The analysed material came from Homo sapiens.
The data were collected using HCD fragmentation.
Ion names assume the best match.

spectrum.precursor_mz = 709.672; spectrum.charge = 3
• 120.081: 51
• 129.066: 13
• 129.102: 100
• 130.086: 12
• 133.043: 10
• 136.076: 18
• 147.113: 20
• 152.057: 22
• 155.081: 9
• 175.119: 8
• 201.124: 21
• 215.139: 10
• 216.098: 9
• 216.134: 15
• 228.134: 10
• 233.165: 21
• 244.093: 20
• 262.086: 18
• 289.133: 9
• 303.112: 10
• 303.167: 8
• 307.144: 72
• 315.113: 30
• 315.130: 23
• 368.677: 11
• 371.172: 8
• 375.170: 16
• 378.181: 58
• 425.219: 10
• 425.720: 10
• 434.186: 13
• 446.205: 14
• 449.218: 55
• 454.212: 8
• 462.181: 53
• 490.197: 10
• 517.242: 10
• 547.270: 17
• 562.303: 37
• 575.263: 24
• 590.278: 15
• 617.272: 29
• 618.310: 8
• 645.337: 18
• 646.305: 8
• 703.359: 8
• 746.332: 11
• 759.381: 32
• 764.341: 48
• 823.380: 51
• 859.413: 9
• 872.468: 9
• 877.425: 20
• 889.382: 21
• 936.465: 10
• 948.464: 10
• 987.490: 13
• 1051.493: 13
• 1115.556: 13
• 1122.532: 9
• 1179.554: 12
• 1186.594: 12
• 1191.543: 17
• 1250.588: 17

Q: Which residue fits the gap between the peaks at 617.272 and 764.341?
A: The difference is 147.069, which corresponds to phenylalanine (F), residue mass 147.068.

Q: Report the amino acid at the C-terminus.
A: Lysine (K)

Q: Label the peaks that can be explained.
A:
147.113,y1
307.144,y2
378.181,y3
449.218,y4
562.303,y5
823.380,y7
936.465,y8
1051.493,y9
1122.532,y10
1179.554,y11
590.278,y11^2
1250.588,y12
303.167,b3
617.272,b6
764.341,b7
877.425,b8
948.464,b9
1191.543,b12
129.102,y1-18
130.086,y1-17
289.133,y2-18
645.337,y6-64
759.381,y7-64
872.468,y8-64
987.490,y9-64
517.242,y9-18^2
1115.556,y11-64
1186.594,y12-64
746.332,b7-18
859.413,b8-18
129.066,int AG
155.081,int PG
216.134,int SK
228.134,int IN
244.093,int GAD
262.086,int NM(ox)
303.112,int AAC(cam)
315.113,int PGC(cam)
315.130,int AGAD
375.170,int INM(ox)
446.205,int NM(ox)LA
462.181,int PGC(cam)F
490.197,int DINM(ox)
575.263,int PGC(cam)FI
646.305,int PGC(cam)FIA
120.081,immonium F
133.043,immonium C(cam)

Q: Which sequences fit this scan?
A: SSKPGC(cam)FIAGADINM(ox)LAAC(cam)K [firm, 99%]

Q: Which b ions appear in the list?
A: b3, b6, b7, b8, b9 and b12.